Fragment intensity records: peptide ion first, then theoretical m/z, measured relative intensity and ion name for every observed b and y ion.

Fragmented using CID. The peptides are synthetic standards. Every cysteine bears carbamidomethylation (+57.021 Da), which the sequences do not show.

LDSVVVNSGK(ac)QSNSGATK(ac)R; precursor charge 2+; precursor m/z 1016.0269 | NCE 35
345.224 : 6 y2
415.219 : 3 b4
446.272 : 21 y3
514.287 : 11 b5
517.309 : 8 y4
574.331 : 22 y5
580.805 : 1 y10^2
585.312 : 4 b11^2
609.315 : 1 y11^2
613.356 : 12 b6
628.828 : 1 b12^2
652.831 : 3 y12^2
661.363 : 29 y6
709.853 : 7 y13^2
727.398 : 8 b7
757.876 : 2 b15^2
759.387 : 8 y14^2
775.406 : 20 y7
808.921 : 18 y15^2
814.430 : 9 b8
858.455 : 3 y16^2
862.438 : 51 y8
871.452 : 1 b9
901.971 : 13 y17^2
959.485 : 2 y18^2
990.496 : 47 y9
1041.557 : 7 b10
1160.602 : 16 y10
1169.616 : 13 b11
1217.623 : 41 y11
1256.648 : 7 b12
1304.655 : 44 y12
1370.691 : 12 b13
1418.698 : 100 y13
1457.723 : 9 b14
1514.745 : 4 b15
1517.767 : 49 y14
1585.782 : 11 b16
1616.835 : 9 y15
1686.829 : 7 b17
1856.935 : 8 b18

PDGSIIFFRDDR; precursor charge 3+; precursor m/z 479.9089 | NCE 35
175.119 : 13 y1
213.087 : 9 b2
270.108 : 3 b3
290.146 : 15 y2
357.140 : 3 b4
405.173 : 3 y3
428.209 : 4 y6^2
470.225 : 6 b5
484.751 : 2 y7^2
517.277 : 1 b9^2
541.293 : 11 y8^2
574.790 : 16 b10^2
583.309 : 2 b6
584.809 : 5 y9^2
613.320 : 100 y10^2
632.304 : 24 b11^2
670.833 : 63 y11^2
730.377 : 1 b7

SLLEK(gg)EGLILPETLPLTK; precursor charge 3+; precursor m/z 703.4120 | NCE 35
248.160 : 1 y2
314.207 : 2 b3
443.250 : 6 b4
449.766 : 56 y8^2
458.297 : 20 y4
492.772 : 3 b8^2
506.308 : 29 y9^2
549.314 : 22 b9^2
562.850 : 2 y10^2
571.381 : 6 y5
605.856 : 36 b10^2
619.392 : 1 y11^2
647.903 : 1 y12^2
654.382 : 2 b11^2
672.429 : 8 y6
685.388 : 7 b5
769.427 : 8 b13^2
801.472 : 5 y7
814.430 : 3 b6
825.969 : 16 b14^2
833.493 : 3 y14^2
871.452 : 2 b7
898.524 : 100 y8
954.556 : 5 y16^2
984.536 : 6 b8
1011.098 : 2 y17^2
1011.608 : 7 y9
1097.620 : 19 b9
1210.704 : 19 b10

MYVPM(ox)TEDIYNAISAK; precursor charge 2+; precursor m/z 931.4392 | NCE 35
295.111 : 3 b2
305.182 : 3 y3
394.180 : 4 b3
603.346 : 3 y6
734.853 : 100 y13^2
766.409 : 6 y7
784.387 : 26 y14^2
868.358 : 1 b7
879.493 : 4 y8
994.520 : 6 y9
1096.469 : 1 b9
1123.563 : 4 y10
1224.611 : 9 y11
1468.699 : 25 y13
1557.696 : 1 b13

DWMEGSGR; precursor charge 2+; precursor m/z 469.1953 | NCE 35
175.119 : 3 y1
232.140 : 5 y2
302.114 : 67 b2
319.172 : 8 y3
376.194 : 41 y4
411.682 : 3 y7^2
433.154 : 23 b3
505.237 : 54 y5
562.197 : 19 b4
619.218 : 3 b5
636.277 : 100 y6
706.250 : 3 b6

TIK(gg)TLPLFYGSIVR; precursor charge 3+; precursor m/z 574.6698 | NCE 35
175.119 : 4 y1
215.139 : 7 b2
229.142 : 2 b3^2
274.187 : 9 y2
347.698 : 22 y6^2
384.734 : 10 b6^2
387.271 : 10 y3
421.232 : 31 y7^2
441.276 : 14 b7^2
457.277 : 21 b3
474.303 : 23 y4
514.811 : 28 b8^2
526.300 : 27 y9^2
531.325 : 100 y5
558.325 : 5 b4
582.842 : 13 y10^2
596.342 : 26 b9^2
624.853 : 7 b10^2
633.366 : 4 y11^2
668.369 : 8 b11^2
671.409 : 30 b5
694.388 : 65 y6
724.911 : 6 b12^2
754.435 : 36 y12^2
768.461 : 2 b6
774.445 : 7 b13^2
810.977 : 14 y13^2
841.457 : 18 y7
881.545 : 20 b7
954.541 : 2 y8
1028.614 : 12 b8
1051.594 : 1 y9